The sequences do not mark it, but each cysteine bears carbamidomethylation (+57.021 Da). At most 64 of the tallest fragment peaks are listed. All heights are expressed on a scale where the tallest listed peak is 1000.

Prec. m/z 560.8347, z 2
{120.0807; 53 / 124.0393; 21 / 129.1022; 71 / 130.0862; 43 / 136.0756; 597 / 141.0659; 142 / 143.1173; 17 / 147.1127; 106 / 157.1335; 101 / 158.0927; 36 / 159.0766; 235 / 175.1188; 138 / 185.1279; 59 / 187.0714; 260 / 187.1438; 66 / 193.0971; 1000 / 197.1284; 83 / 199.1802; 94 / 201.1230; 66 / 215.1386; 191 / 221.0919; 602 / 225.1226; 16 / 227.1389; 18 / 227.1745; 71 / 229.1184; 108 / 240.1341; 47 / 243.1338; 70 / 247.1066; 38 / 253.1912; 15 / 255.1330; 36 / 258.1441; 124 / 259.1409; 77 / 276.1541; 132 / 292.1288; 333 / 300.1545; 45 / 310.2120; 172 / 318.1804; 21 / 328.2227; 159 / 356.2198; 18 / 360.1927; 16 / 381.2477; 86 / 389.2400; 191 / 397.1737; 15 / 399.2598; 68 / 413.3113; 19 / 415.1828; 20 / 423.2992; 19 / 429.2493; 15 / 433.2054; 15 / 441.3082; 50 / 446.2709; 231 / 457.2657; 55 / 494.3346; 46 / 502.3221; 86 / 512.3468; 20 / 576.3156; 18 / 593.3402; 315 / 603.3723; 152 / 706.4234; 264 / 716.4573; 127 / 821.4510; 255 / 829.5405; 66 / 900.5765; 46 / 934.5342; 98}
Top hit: GYALITLLEK
P(correct): 99%
Modifications: none; Formula: C53H89N11O15; Monoisotopic mass: 1119.6540 Da; Bonds covered: 8 of 9; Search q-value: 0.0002; Source protein: Carbamate kinase (arcC, Q73JT3); Species: Treponema denticola; Measured neutral mass: 1119.655 Da
Fragment ions: y1-H2O 129.10 | y1-NH3 130.09 | immonium Y 136.08 | y1 147.11 | internal AL-CO 157.13 | internal AL 185.13 | internal IT-CO 187.14 | a2 193.10 | internal IT-H2O 197.13 | internal LI-CO 199.18 | internal IT 215.14 | b2 221.09 | internal LE-H2O 225.12 | internal LI 227.17 | internal LE 243.13 | y2-H2O 258.14 | y2 276.15 | b3 292.13 | internal LIT-H2O 310.21 | internal LIT 328.22 | internal LLE 356.22 | y3 389.24 | internal ALIT 399.26 | internal LITL 441.31 | internal TLLE 457.27 | y4 502.32 | y5 603.37 | y6 716.46 | y7 829.54 | y8 900.58

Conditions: Organism: Treponema denticola ATCC 35405. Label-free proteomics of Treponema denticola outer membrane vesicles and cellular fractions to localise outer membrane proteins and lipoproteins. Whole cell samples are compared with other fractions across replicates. Sample details: strain: ATCC 35405. The peptides result from digestion with trypsin. MS instrument: Q Exactive.